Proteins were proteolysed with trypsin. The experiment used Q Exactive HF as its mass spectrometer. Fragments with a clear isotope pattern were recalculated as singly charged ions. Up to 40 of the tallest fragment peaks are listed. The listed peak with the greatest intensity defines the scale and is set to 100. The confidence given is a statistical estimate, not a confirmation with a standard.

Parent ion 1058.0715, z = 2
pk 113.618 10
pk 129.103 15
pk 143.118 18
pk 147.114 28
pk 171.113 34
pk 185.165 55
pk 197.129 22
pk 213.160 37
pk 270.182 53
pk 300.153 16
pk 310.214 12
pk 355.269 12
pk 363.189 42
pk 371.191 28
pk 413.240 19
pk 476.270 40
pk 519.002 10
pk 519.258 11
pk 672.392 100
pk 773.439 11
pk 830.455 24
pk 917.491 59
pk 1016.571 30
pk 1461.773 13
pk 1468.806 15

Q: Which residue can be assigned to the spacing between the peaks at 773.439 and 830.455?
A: The gap is 57.016, which matches glycine (G), residue mass 57.021.

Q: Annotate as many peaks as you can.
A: y1 +K (147.114), y3 +SE (363.189), y4 +L (476.270), y6 +PV (672.392), y7 +T (773.439), y8 +G (830.455), y9 +S (917.491), y10 +V (1016.571), y14 (1461.773), b2 +VI (213.160), b3 +G (270.182), y1-H2O (129.103), y15-CH4SO (1468.806), a2 (185.165), internal-IG-CO (143.118), internal-IG (171.113), internal-PV (197.129), internal-GLE (300.153), internal-PVL (310.214), internal-GLEA (371.191), internal-IGLE (413.240)

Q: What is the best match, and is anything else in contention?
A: VIGLEAAANM(+15.99)IVSGTPVLSEK, probability 0.99

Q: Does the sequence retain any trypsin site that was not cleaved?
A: Count: 0.